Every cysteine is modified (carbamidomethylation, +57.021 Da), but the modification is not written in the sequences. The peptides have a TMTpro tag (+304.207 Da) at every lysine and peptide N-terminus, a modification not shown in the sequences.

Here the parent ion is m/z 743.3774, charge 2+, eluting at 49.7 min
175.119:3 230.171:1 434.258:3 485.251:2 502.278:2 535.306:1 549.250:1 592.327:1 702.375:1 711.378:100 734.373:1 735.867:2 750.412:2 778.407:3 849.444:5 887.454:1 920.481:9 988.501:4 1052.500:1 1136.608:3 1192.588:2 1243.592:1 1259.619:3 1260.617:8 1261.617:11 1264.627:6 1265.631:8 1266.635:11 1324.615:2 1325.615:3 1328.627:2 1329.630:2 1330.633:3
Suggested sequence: ETGWAAPFM[+15.9949]R 0.90
Calculated mass: 1484.7407 Da | Precursor mass error: -0.3 ppm | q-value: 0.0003 | Source protein: Synaptophysin (Syp, Q62277) | Taxon: Mus musculus | Measured neutral mass: 1484.740 Da | Residues the ladder does not order: P7-M9
Labelled peaks: 711.378: parent-CH4SO++; 920.481: b6; 849.444: b5; 988.501: y9-CH4SO; 434.258: b1; 175.119: y1; 778.407: b4; 750.412: a4; 502.278: y4-CH4SO; 887.454: y8-CH4SO; 592.327: b3; 1052.500: y9; 549.250: y4-NH3; 734.373: parent-H2O++; 535.306: b2

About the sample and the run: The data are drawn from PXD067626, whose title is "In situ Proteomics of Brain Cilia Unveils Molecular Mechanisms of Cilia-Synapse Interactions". The sample analysed here came from Mus musculus. Conditions of this sample: extract: streptavidin-enriched biotinylated proteins; fraction: fraction 7. Cleavage enzyme: trypsin. Note that fragmentation was by HCD.